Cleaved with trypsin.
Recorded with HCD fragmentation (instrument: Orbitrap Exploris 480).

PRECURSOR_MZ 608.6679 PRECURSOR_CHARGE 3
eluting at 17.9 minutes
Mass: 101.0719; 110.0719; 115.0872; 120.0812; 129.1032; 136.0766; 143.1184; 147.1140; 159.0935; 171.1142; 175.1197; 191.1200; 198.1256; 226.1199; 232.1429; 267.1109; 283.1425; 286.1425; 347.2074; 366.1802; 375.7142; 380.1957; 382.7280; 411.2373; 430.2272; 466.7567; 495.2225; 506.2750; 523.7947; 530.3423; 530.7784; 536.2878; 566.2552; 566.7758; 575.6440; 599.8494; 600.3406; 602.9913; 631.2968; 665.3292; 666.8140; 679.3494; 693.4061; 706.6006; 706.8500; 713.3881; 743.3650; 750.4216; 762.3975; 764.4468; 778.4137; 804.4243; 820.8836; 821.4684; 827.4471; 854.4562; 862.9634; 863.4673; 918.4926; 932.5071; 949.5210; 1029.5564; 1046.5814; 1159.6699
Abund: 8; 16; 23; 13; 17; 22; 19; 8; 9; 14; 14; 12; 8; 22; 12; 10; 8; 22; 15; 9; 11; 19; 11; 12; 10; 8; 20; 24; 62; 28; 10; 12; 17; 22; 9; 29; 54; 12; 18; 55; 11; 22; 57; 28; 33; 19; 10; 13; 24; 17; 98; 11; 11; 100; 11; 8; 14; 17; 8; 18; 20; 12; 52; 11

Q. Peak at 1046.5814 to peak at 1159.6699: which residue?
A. The spacing of 113.0885 matches leucine or isoleucine (L/I), whose residue mass is 113.0841.

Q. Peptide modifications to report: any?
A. No reportable modification.

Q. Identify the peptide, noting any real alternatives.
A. VADLHEIPQGAYNIRK - 99%

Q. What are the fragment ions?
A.
- 147.11: y1 +K
- 530.34: y4 +NIR
- 693.41: y5 +Y
- 347.21: y5++
- 764.45: y6 +A
- 382.73: y6++
- 821.47: y7 +G
- 411.24: y7++
- 949.52: y8 +Q
- 1046.58: y9 +P
- 523.79: y9++
- 1159.67: y10 +I
- 713.39: y12++ +HE
- 827.45: y14++ +DL
- 862.96: y15++ +A
- 575.64: y15+++
- 171.11: b2 +VA
- 286.14: b3 +D
- 536.29: b5 +LH
- 665.33: b6 +E
- 778.41: b7 +I
- 530.78: b10++ +PQG
- 129.10: y1-H2O
- 932.51: y8-NH3
- 466.76: y8-NH3++
- 1029.56: y9-NH3
- 854.46: y15-NH3++
- 143.12: a2
- 750.42: a7
- 602.99: p-NH3+++
- 198.13: int(PQ-CO)
- 226.12: int(PQ)
- 267.11: int(HE)
- 283.14: int(PQG)
- 366.18: int(DLH)
- 380.20: int(LHE)
- 495.22: int(DLHE)
- 101.07: imm. Q
- 110.07: imm. H
- 136.08: imm. Y
- 863.47: y15++ 13C